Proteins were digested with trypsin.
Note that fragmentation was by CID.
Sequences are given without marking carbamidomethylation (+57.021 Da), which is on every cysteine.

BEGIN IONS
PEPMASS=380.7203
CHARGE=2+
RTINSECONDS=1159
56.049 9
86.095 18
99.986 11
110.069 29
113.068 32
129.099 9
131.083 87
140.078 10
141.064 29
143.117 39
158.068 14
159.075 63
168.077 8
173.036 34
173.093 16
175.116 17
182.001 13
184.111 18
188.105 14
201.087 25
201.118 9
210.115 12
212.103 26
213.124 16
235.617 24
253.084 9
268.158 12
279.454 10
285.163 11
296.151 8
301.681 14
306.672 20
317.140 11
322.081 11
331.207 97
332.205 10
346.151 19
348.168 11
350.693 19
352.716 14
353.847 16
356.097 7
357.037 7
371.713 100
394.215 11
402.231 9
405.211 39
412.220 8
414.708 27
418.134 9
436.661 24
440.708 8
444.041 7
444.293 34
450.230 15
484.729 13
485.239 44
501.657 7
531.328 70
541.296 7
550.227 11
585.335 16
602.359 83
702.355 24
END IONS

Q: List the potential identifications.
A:
* GTASIGVR - 98%

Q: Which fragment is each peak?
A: precursor-H2O^2+ (371.713); y3 (331.207); a2 (131.083); y6 (602.359); y5 (531.328); b2 (159.075); y4 (444.293); b2-H2O (141.064); b3-H2O (212.103); imm L/I (86.095); y1 (175.116); y6-NH3 (585.335); y6^2+ (301.681); b4 (317.140); b5-H2O (412.220)

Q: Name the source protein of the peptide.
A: Proteasome subunit alpha (psmA, I3R3K5), residues 36 to 43.

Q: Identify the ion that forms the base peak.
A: At m/z 371.713: precursor-H2O^2+, corresponding to the whole peptide after loss of water.

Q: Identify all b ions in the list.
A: b2 and b4.

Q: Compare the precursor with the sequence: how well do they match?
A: Calc. m/z 380.7192, error +2.8 ppm.